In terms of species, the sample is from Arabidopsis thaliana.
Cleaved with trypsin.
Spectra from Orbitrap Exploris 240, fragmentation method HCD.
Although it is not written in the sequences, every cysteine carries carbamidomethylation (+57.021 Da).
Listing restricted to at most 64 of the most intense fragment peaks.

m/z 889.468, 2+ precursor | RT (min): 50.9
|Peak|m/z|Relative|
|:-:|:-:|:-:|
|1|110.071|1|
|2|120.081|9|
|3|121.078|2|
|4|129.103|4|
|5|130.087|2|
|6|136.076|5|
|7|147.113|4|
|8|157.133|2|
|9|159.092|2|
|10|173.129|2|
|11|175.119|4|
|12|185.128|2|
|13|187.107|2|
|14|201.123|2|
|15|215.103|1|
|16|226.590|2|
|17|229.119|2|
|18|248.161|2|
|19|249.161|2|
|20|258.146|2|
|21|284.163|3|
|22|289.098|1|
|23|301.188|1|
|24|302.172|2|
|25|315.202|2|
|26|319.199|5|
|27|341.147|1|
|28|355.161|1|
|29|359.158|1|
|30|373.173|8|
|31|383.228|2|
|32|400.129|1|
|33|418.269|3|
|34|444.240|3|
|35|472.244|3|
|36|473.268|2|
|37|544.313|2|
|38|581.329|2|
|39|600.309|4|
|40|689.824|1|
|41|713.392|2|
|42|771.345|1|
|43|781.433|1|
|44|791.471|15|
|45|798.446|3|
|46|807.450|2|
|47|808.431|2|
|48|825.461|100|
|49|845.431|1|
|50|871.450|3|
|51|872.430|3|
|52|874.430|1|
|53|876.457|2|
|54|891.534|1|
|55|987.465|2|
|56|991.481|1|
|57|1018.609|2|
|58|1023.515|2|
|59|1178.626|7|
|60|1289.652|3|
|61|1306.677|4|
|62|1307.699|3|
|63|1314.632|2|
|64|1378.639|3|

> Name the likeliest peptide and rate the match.
SGIDVQCQVPLYVATK
Estimated probability: 0.99

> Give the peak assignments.
147.113 (y(1) +K), 248.161 (y(2) +T), 319.199 (y(3) +A), 418.269 (y(4) +V), 581.329 (y(5) +Y), 791.471 (y(7) +PL), 1018.609 (y(9) +QV), 1178.626 (y(10) +C), 1306.677 (y(11) +Q), 258.146 (b(3) +SGI), 373.173 (b(4) +D), 472.244 (b(5) +V), 600.309 (b(6) +Q), 987.465 (b(9) +CQV), 129.103 (y(1)-H2O), 130.087 (y(1)-NH3), 301.188 (y(3)-H2O), 302.172 (y(3)-NH3), 1289.652 (y(11)-NH3), 808.431 (y(14)-H2O²⁺), 355.161 (b(4)-H2O), 544.313 (int(PLYVA)), 136.076 (immonium Y)

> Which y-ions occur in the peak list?
y1, y2, y3, y4, y5, y7, y9, y10 and y11.

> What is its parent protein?
Very-long-chain 3-oxoacyl-CoA reductase 1 (KCR1, Q8L9C4), residues 227 to 242; it is shared, with other genes numbering 1.

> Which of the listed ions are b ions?
b3, b4, b5, b6 and b9.